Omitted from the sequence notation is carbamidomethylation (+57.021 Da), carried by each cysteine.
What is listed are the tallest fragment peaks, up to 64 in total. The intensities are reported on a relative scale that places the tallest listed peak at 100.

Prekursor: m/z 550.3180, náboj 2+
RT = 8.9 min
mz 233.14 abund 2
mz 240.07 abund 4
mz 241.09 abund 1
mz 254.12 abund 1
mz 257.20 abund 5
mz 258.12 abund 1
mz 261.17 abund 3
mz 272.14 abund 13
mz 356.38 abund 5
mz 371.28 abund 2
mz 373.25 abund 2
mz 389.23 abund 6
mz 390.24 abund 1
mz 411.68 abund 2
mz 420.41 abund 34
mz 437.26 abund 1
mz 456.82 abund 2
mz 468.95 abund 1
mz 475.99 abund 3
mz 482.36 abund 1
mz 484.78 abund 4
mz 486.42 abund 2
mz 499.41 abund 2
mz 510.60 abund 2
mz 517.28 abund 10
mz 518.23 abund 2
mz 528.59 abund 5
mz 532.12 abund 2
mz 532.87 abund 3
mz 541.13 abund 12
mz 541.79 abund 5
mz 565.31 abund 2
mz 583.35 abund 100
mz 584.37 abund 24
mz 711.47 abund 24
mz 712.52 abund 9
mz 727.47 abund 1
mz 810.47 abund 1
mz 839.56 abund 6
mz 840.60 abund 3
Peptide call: MEKKPLTPR
Conf.: confident
Monoisotopic mass: 1098.6219 Da | Precursor error: -0.5 ppm | Cleavages seen: 6 of 8 | Source protein: ATP-dependent protease ATPase subunit ClpY (clpY, P39778) | Location: 1-9 | Taxon: Bacillus subtilis | Neutral mass: 1098.621 Da | Stretches of unproven order: P5-L6, P8-R9
Identified fragments: 233.14 -> a2, 261.17 -> b2, 272.14 -> y2, 373.25 -> y3, 389.23 -> b3, 390.24 -> b3 13C, 420.41 -> y7²⁺, 484.78 -> y8²⁺, 517.28 -> b4, 518.23 -> b4 13C, 541.13 -> precursor-H2O²⁺, 583.35 -> y5, 584.37 -> y5 13C, 711.47 -> y6, 712.52 -> y6 13C, 727.47 -> b6, 839.56 -> y7, 840.60 -> y7 13C

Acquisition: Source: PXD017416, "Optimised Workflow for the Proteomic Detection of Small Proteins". The specimen is from Bacillus subtilis subsp. subtilis str. 168. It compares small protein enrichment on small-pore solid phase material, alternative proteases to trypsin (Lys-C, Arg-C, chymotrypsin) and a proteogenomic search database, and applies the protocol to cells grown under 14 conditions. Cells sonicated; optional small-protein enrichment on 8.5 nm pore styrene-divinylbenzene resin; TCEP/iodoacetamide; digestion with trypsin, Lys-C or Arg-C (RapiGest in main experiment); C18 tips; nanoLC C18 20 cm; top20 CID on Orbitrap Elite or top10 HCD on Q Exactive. Experimental condition: strain: 168 trp+; material: cells (intracellular proteins); extract: Arg-C digest; method: LTQ Orbitrap Elite, CID. Protease for the digest: trypsin. MS/MS fragmentation: CID. Fragment tolerance: 0.5 m/z.